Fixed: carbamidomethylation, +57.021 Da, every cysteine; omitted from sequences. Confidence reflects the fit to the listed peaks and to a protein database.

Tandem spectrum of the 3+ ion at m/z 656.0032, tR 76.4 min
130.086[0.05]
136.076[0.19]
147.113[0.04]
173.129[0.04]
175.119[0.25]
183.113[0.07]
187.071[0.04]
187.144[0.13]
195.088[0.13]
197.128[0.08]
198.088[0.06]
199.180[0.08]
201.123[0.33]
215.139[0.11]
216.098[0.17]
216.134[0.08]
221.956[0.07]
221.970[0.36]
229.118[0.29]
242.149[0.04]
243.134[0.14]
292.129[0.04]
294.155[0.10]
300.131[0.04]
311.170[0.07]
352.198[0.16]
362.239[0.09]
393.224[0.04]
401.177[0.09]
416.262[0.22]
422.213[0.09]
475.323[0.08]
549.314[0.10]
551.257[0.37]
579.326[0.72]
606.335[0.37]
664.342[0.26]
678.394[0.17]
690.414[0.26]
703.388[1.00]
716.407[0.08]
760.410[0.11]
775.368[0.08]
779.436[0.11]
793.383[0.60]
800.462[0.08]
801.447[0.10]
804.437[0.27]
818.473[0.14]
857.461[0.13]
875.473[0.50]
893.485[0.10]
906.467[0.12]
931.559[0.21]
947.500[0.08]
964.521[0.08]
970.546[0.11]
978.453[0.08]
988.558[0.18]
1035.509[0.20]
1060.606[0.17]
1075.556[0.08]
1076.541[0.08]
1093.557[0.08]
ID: VEYSVTNNALATPGGVAFR, 0.99
Modified residues: none | Formula: C87H136N24O28 | Monoisotopic mass: 1964.9956 Da | Precursor error: -4.0 ppm | Backbone bonds with an ion: 9 of 18 | Taxon: Cajanus cajan | Residues whose order the peaks leave open: V1-E2, Y3-A9, G15-V16, A17-F18
Peak identities: immonium Y (136.076); y1 (175.119); internal TN-H2O (198.088); a2 (201.123); internal TN (216.098); b2 (229.118); internal NNA (300.131); internal PGGV (311.170); y7 2+ (352.198); y3 (393.224); internal TNNA (401.177); y5 (549.314); y6 (606.335); y7 (703.388); b7-H2O (775.368); y8 (804.437); y9-H2O (857.461); y9 (875.473); y10-H2O (970.546); b9 (978.453); y10 (988.558)

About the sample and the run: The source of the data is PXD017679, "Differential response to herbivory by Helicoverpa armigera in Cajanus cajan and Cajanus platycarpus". The sample material stems from Cajanus cajan. The protease used was trypsin. The mass spectrometer used for acquisition was Q Exactive HF.